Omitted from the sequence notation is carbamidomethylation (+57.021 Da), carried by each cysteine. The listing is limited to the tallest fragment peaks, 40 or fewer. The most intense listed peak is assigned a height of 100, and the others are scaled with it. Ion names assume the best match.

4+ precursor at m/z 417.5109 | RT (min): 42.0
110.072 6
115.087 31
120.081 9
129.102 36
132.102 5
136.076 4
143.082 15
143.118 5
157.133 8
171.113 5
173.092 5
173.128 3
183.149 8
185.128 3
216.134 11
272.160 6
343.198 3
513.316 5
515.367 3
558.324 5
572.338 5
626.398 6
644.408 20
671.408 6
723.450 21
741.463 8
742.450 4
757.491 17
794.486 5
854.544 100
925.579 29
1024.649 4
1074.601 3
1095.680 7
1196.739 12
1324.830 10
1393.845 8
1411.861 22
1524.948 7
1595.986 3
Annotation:
ion	m/z
a2	115.087
y1	132.102
b2	143.082
int. AV-CO	143.118
int. AI-CO	157.133
int. AV	171.113
int. TA	173.092
int. AI	185.128
int. SK	216.134
int. AIS	272.160
b4	343.198
int. ERVK	513.316
y4	515.367
b6	572.338
y5-H2O	626.398
y5	644.408
int. PIERVK	723.450
b8	742.450
y6	757.491
y7	854.544
y8	925.579
y9	1024.649
y10	1095.680
y11	1196.739
y12	1324.830
y13-H2O	1393.845
y13	1411.861
y14	1524.948
y15	1595.986
First choice: AAISKTAVAPIERVKL [very strong]
Modifications: none
Chemical formula: C75H135N21O21
Mass error: +0.2 ppm
Matched intensity: 80%
Bonds covered: 13 of 15
Observed mass: 1666.014 Da
Residues the ladder does not order: R13-K15

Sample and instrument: Sample organism: Mus musculus. The workflow contained no protease digestion step. Note that the instrument was Q Exactive.